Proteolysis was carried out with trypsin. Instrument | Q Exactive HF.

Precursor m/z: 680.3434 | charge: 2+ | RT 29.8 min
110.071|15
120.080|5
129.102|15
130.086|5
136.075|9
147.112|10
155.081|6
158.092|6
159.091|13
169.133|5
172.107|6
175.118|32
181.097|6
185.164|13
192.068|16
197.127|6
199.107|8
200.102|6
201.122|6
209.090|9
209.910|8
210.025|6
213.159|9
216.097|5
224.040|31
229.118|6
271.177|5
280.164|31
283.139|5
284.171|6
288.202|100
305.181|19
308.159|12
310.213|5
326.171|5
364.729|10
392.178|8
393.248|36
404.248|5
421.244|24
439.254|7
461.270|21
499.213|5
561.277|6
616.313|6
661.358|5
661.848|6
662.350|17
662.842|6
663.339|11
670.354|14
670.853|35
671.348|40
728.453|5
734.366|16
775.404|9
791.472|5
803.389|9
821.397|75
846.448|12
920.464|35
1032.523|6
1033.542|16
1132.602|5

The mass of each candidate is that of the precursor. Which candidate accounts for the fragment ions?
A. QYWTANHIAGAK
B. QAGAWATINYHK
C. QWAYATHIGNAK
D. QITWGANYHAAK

It's B: QAGAWATINYHK.

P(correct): 0.99
Marked peaks: y1-H2O 129.102 | H immonium 110.071 | W immonium 159.091 | y7 846.448 | y1 147.112 | Y immonium 136.075 | y6 775.404 | y4 561.277 | y8 1032.523 | y11^2 616.313 | y2 284.171 | b2 200.102 | a2 172.107 | y1-NH3 130.086